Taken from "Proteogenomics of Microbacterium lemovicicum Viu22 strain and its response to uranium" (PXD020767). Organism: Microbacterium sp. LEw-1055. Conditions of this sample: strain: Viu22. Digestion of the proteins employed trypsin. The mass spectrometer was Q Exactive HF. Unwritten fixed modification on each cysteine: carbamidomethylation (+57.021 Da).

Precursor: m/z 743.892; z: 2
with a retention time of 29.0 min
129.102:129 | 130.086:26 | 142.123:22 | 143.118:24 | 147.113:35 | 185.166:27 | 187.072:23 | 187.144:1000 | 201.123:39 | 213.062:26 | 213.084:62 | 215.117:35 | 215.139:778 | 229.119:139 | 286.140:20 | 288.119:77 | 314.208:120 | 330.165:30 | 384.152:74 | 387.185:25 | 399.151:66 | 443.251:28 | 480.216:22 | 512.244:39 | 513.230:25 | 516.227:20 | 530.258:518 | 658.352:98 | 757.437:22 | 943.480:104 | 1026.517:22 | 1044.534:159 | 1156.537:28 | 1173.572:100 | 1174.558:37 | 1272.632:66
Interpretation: TLVETGEVKPGNDK
Estimated confidence: 0.99
Close rivals: none close
Modifications: none; Elemental formula: C63H107N17O24; Theoretical neutral mass: 1485.7675 Da; Share of listed intensity explained: 91%; Bonds covered: 7 of 13; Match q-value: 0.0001
Assigned peaks:
129.102:129 = y_1-H2O | 130.086:26 = y_1-NH3 | 142.123:22 = unassigned | 143.118:24 = unassigned | 147.113:35 = y_1 | 185.166:27 = unassigned | 187.072:23 = int. GE | 187.144:1000 = a_2 | 201.123:39 = int. VE-CO | 213.062:26 = unassigned | 213.084:62 = unassigned | 215.117:35 = unassigned | 215.139:778 = b_2 | 229.119:139 = int. VE | 286.140:20 = int. GEV | 288.119:77 = int. ETG | 314.208:120 = b_3 | 330.165:30 = int. VET | 384.152:74 = int. PGND | 387.185:25 = int. VETG | 399.151:66 = unassigned | 443.251:28 = b_4 | 480.216:22 = unassigned | 512.244:39 = y_5-H2O | 513.230:25 = y_5-NH3 | 516.227:20 = unassigned | 530.258:518 = y_5 | 658.352:98 = y_6 | 757.437:22 = unassigned | 943.480:104 = y_9 | 1026.517:22 = y_10-H2O | 1044.534:159 = y_10 | 1156.537:28 = y_11-NH3 | 1173.572:100 = y_11 | 1174.558:37 = unassigned | 1272.632:66 = y_12